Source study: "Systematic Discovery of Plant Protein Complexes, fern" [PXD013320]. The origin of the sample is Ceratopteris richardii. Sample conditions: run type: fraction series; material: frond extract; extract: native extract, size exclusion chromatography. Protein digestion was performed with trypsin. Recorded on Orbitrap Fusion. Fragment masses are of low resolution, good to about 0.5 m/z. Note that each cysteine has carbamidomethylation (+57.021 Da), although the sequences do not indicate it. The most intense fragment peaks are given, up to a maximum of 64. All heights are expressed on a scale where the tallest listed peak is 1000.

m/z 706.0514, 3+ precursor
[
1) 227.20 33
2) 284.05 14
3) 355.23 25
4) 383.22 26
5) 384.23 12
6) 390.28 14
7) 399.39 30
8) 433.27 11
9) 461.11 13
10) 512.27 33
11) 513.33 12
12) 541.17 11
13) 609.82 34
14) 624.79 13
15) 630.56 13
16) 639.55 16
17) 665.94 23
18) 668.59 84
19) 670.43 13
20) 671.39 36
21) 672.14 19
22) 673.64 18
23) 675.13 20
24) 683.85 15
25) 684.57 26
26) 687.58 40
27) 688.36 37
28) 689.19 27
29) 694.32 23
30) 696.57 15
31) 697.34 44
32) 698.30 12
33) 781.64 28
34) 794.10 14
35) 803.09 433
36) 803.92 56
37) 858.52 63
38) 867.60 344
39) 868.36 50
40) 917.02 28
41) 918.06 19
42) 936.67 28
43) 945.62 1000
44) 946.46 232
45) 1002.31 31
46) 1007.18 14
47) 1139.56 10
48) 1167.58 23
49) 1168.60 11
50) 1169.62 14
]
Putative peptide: LIGVEPTESNVLSGGKPGPHK
Conf.: 99%
Modifications: none
Chemical formula: C93H154N26O30
Mass error: -0.0 ppm
Bonds covered: 4 of 20
Protein match: Cysteine synthase (KP509_02G017000, A0A8T2VBN8)
Protein positions: 205-225
Organism: Ceratopteris richardii
Precursor neutral mass: 2115.132 Da
Stretches of unproven order: G3-V4, P6-K21
Identified fragments: 803.09 -> y16++, 867.60 -> y17++, 945.62 -> y19++, 1002.31 -> y20++, 668.59 -> y20+++, 227.20 -> b2, 383.22 -> b4, 512.27 -> b5, 858.52 -> y17-H2O++, 936.67 -> y19-H2O++, 355.23 -> a4, 513.33 -> b5 isotope